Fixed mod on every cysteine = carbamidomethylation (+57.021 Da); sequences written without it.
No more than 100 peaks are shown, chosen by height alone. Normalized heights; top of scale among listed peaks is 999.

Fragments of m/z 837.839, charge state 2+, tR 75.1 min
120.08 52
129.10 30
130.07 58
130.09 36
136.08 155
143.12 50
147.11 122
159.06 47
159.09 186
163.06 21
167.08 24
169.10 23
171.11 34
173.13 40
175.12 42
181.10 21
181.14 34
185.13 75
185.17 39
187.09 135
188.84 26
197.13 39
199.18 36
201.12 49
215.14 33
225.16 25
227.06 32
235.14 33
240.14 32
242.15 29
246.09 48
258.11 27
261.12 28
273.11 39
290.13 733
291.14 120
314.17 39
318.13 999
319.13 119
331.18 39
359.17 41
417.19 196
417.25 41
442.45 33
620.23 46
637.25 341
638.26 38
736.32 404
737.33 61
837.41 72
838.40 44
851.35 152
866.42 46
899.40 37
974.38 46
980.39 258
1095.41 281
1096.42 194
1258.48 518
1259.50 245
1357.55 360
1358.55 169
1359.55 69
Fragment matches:
y1 +R: 175.12
y5: 637.25
y6 +V: 736.32
y7 +D: 851.35
y8 +E: 980.39
y9 +D: 1095.41
y10 +Y: 1258.48
y11 +V: 1357.55
b2 +MW: 318.13
b3 +V: 417.19
y5-17: 620.23
a2: 290.13
MN internal: 246.09
imm. Y: 136.08
imm. W: 159.09
a2 isotope: 291.14
b2 isotope: 319.13
y5 isotope: 638.26
y6 isotope: 737.33
y9 isotope: 1096.42
y11 isotope: 1358.55
y11 2nd isotope: 1359.55
Possible sequences:
* MWVYDEDVGMNCR - 99%
Mods: only the fixed ones; Calculated monoisotopic mass: 1673.6636 Da; Explained intensity: 74%; Protein match: DNA topoisomerase 2-beta (TOP2B, Q02880); Residues: 82-94; Species: Homo sapiens; Neutral mass: 1673.663 Da

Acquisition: The biological material was derived from Homo sapiens. Experimental condition: material: cultured cells; fraction: HILIC fraction 8. Fragmentation = HCD.